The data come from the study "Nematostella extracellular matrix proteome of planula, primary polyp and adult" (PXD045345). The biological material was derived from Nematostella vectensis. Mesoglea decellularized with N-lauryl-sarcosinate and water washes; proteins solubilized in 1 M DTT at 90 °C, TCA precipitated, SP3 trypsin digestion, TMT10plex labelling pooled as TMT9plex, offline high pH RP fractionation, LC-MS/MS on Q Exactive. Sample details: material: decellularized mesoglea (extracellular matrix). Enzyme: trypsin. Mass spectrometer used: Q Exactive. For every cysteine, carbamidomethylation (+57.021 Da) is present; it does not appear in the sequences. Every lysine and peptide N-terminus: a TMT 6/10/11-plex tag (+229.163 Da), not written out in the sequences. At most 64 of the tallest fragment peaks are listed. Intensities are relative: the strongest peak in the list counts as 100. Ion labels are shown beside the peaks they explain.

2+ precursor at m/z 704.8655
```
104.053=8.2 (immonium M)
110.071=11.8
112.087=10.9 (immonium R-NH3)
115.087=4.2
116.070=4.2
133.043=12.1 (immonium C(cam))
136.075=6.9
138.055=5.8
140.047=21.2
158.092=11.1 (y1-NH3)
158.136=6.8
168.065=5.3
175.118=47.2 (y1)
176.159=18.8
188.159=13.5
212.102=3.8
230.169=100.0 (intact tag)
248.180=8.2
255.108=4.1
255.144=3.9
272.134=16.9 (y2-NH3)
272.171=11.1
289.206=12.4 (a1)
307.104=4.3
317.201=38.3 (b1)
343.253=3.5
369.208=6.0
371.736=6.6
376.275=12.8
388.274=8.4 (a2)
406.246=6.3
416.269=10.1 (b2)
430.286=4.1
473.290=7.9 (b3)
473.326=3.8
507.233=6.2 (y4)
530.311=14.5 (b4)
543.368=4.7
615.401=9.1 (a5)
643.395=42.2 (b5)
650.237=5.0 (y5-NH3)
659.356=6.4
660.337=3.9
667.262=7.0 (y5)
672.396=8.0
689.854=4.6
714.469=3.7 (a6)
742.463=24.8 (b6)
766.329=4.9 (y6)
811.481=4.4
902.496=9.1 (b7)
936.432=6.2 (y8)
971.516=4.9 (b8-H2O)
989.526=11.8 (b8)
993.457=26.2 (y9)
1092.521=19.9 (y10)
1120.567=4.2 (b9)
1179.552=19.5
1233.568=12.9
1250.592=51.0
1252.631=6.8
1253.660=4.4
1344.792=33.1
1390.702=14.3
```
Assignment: SVGGLVCSMNR
Estimated confidence: almost certain
Other candidates: n/a
Mods: only the fixed ones
Calculated monoisotopic mass: 1407.7165 Da
Precursor mass error: -0.1 ppm
Share of listed intensity explained: 58%
Bonds covered: 10 of 10
Order taken from the database: none